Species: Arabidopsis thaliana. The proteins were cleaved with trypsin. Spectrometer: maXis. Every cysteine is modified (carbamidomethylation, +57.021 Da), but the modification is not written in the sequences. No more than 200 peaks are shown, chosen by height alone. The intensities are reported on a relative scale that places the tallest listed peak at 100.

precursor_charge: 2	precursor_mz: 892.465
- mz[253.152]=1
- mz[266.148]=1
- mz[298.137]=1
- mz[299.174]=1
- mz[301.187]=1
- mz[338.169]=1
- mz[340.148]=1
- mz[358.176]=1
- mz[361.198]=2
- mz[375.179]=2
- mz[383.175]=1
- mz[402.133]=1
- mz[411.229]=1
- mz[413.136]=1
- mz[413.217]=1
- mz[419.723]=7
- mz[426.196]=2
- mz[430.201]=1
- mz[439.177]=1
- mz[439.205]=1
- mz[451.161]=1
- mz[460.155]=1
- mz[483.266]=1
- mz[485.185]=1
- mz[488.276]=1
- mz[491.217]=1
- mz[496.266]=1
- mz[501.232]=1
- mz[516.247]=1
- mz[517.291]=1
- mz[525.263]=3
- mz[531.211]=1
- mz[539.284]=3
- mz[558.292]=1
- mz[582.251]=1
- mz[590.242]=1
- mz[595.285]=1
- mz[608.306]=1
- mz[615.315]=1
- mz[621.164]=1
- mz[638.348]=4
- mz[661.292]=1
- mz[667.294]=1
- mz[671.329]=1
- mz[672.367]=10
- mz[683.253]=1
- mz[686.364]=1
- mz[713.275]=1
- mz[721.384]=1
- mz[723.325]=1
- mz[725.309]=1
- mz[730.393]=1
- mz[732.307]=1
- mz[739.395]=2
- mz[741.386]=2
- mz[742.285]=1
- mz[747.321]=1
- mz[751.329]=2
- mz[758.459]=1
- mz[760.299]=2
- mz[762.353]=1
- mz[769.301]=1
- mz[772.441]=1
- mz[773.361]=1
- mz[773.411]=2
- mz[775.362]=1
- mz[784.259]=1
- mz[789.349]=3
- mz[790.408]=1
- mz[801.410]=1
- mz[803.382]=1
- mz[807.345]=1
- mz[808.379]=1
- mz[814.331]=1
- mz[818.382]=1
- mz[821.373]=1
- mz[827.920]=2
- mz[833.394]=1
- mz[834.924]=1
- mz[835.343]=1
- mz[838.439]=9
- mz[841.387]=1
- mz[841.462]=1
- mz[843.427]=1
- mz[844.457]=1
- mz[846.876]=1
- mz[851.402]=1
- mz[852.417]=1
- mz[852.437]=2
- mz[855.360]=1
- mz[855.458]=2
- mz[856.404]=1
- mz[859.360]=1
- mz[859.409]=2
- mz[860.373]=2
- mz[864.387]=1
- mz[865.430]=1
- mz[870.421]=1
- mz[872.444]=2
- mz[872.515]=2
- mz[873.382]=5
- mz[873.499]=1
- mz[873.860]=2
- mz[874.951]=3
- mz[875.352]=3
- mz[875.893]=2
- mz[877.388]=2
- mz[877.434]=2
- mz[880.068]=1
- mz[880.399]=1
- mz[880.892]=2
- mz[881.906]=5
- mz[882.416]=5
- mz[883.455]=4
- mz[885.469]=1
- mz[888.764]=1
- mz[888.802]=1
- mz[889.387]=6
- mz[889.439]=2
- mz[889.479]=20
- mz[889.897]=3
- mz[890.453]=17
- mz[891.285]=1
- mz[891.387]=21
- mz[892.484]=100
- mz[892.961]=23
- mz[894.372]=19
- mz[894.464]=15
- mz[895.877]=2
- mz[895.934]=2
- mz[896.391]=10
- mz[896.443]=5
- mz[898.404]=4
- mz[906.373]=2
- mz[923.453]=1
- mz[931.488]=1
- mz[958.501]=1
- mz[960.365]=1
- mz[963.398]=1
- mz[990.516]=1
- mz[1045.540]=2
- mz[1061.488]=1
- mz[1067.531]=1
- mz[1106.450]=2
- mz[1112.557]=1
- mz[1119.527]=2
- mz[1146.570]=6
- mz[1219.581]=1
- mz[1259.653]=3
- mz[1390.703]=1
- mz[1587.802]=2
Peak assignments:
525.26,b5
558.29,y5-17
638.35,b6
672.37,y6
721.38,b7-18
739.40,b7
773.41,y7
844.46,y8
883.46,precursor-18(2+)
923.45,b9-17
931.49,y9
1045.54,y10
1112.56,b11
1146.57,y11
1259.65,y12
1587.80,y15
Match: VPEAQITNSATPTTTPR - 0.99
Calculated mass: 1782.9112 Da
Share of listed intensity explained: 9%
Bond coverage: 8 of 16
Observed mass: 1782.915 Da
Residues the ladder does not order: V1-P2, E3-Q5, P12-R17